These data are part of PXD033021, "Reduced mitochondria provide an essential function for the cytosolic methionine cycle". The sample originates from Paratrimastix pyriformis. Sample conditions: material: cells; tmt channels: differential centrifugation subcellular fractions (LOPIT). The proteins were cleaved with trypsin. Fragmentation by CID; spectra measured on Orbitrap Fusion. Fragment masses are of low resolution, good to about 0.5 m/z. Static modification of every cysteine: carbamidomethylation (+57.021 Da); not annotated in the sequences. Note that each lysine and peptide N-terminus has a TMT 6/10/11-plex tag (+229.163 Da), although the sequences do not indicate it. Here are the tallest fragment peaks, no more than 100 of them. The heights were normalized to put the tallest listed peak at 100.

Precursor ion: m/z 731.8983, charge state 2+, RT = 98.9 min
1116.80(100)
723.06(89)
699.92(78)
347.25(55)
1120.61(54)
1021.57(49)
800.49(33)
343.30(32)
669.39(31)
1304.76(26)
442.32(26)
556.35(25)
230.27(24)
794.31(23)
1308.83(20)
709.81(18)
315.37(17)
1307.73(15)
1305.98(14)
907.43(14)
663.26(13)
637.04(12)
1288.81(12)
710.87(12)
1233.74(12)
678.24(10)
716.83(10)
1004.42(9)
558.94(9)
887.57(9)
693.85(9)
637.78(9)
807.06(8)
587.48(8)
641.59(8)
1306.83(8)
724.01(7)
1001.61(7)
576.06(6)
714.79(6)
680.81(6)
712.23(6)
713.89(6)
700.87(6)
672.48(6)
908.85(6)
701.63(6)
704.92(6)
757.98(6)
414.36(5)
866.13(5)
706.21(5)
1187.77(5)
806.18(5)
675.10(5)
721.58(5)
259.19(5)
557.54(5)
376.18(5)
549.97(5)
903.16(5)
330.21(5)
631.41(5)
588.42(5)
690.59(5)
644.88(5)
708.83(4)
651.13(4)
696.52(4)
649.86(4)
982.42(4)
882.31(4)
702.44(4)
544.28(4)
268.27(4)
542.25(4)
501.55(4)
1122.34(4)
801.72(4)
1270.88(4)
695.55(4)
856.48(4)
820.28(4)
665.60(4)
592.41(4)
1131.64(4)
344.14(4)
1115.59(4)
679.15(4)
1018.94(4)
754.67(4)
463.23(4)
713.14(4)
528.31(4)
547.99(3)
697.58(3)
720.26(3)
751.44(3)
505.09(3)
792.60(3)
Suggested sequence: LVNLMSNDATR, probability 99%
PTMs: only the fixed ones | Elemental formula: C58[13C]4H108N17[15N]O20S | Calculated monoisotopic mass: 1461.7813 Da | Matched intensity: 44% | Bond coverage: 10 of 10 | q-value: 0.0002 | Protein: Multidrug resistance-associated protein (PAPYR_4396, A0ABQ8UQM7) | Residues: 182-192 | Taxon: Paratrimastix pyriformis | Precursor neutral mass: 1461.782 Da | Stretches of unproven order: none
Assigned peaks:
parent-H2O^2: 723.06
y3: 347.25
y10: 1120.61
y9: 1021.57
b5: 800.49
b1: 343.30
b4: 669.39
b2: 442.32
b3: 556.35
y7: 794.31
a1: 315.37
y8: 907.43
y6: 663.26
b10: 1288.81
y9-NH3: 1004.42
b6: 887.57
b7: 1001.61
a2: 414.36
b9: 1187.77
y2-NH3: 259.19
b3 M+1: 557.54
y3-NH3: 330.21
a3: 528.31